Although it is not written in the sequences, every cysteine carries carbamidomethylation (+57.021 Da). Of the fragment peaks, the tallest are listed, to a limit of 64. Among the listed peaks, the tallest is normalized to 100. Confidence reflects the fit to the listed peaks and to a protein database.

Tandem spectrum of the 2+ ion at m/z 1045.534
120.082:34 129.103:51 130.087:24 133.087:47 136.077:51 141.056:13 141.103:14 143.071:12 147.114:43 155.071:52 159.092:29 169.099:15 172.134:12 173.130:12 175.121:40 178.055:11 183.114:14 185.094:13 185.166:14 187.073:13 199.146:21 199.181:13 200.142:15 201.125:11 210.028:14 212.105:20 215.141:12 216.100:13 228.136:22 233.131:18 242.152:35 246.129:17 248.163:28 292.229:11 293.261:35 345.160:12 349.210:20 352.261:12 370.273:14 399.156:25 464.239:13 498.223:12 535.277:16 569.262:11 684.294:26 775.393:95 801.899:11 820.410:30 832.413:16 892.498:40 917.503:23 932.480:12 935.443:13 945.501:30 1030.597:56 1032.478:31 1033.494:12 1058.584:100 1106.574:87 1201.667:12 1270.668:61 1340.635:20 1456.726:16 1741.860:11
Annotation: {"y1+ +K": 147.114, "y2+ +T": 248.163, "y3+ +T": 349.210, "y4+ +D": 464.239, "y5+ +A": 535.277, "y8+ +GEV": 820.410, "y9+ +N(+0.98)": 935.443, "y10+ +P": 1032.478, "b6+": 775.393, "b7+ +G": 832.413, "b8+ +I": 945.501, "b9+ +L": 1058.584, "b11+ +PN(+0.98)": 1270.668, "b13+ +GE": 1456.726, "b16+ +VAD": 1741.860, "y1-H2O+": 129.103, "y1-NH3+": 130.087, "a8+": 917.503, "int PN(+0.98)GE": 399.156, "int PN(+0.98)GEV": 498.223, "int PN(+0.98)GEVA": 569.262, "imm(F)": 120.082, "imm(W)": 159.092}
Proposed sequence: RVWFADGILPN(+0.98)GEVADTTK, confident, 99%
Modifications: deamidation on N11; Formula: C94H144N24O30; Calculated monoisotopic mass: 2089.0480 Da; Matched intensity: 45%; Cleavages seen: 12 of 18; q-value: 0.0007; Taxon: Homo sapiens; Order not fixed by the main ion series: R1-D6, G12-E13

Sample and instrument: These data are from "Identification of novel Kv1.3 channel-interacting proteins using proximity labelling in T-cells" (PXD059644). Sample from Homo sapiens. Recorded for this sample: strain: Jurkat clone E6-1; material: cells; medium: RPMI-1640 with 10% FBS. The digestion used trypsin. The measurements were made on Q Exactive. These are deconvoluted peaks, so an ion of higher charge, the precursor included, can appear at its 1+ m/z.